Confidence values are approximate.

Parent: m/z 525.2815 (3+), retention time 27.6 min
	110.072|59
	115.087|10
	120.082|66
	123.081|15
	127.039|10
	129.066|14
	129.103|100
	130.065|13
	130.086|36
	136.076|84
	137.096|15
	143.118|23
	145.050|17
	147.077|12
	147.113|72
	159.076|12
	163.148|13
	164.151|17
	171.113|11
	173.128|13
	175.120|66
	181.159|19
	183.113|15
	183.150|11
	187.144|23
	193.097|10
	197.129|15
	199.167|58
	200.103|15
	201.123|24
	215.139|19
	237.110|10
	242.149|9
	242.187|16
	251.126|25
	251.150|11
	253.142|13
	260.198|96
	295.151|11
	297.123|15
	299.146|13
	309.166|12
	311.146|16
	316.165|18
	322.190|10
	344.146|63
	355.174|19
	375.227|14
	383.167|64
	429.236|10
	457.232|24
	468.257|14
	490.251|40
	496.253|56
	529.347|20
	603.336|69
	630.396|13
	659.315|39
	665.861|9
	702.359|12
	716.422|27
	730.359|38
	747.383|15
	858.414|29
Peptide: SSAHIYAQIIDDIK (prob. 0.99)
Modifications: none | Precursor error: +5.0 ppm | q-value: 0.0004 | Source protein: Large ribosomal subunit protein uL18 (rplR, A0A0K2G9N2) | Residues: 35-48 | Taxon: Nitrospira moscoviensis | Measured neutral mass: 1572.823 Da | Residues the ladder does not order: S1-H4
Ions assigned:
	110.072|59 "imm. H"
	115.087|10 "?"
	120.082|66 "?"
	123.081|15 "?"
	127.039|10 "?"
	129.066|14 "?"
	129.103|100 "y1-H2O"
	130.065|13 "?"
	130.086|36 "y1-NH3"
	136.076|84 "imm. Y"
	137.096|15 "?"
	143.118|23 "?"
	145.050|17 "?"
	147.077|12 "a2"
	147.113|72 "y1"
	159.076|12 "int(SA)"
	163.148|13 "?"
	164.151|17 "?"
	171.113|11 "?"
	173.128|13 "?"
	175.120|66 "?"
	181.159|19 "?"
	183.113|15 "?"
	183.150|11 "?"
	187.144|23 "?"
	193.097|10 "?"
	197.129|15 "?"
	199.167|58 "?"
	200.103|15 "int(AQ)"
	201.123|24 "?"
	215.139|19 "?"
	237.110|10 "?"
	242.149|9 "int(QI)"
	242.187|16 "y2-H2O"
	251.126|25 "?"
	251.150|11 "int(HI)"
	253.142|13 "?"
	260.198|96 "y2"
	295.151|11 "?"
	297.123|15 "?"
	299.146|13 "?"
	309.166|12 "?"
	311.146|16 "?"
	316.165|18 "?"
	322.190|10 "int(AHI)"
	344.146|63 "int(IDD)"
	355.174|19 "a4"
	375.227|14 "y3"
	383.167|64 "b4"
	429.236|10 "?"
	457.232|24 "int(IIDD)"
	468.257|14 "a5"
	490.251|40 "y4"
	496.253|56 "b5"
	529.347|20 "?"
	603.336|69 "y5"
	630.396|13 "?"
	659.315|39 "b6"
	665.861|9 "?"
	702.359|12 "a7"
	716.422|27 "y6"
	730.359|38 "b7"
	747.383|15 "?"
	858.414|29 "b8"

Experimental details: Sample: Nitrospira moscoviensis. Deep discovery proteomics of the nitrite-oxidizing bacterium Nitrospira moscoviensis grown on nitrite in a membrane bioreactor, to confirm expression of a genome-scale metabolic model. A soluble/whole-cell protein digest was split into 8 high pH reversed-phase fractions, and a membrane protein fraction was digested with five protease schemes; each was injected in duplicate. Sample conditions: strain: M-1; genome: NZ_CP011801.1; material: cells; medium: NOB mineral salts medium with nitrite; setting: membrane bioreactor, steady state; extract: membrane protein fraction (DDM solubilised). Enzyme: trypsin. The spectra were recorded on Q Exactive.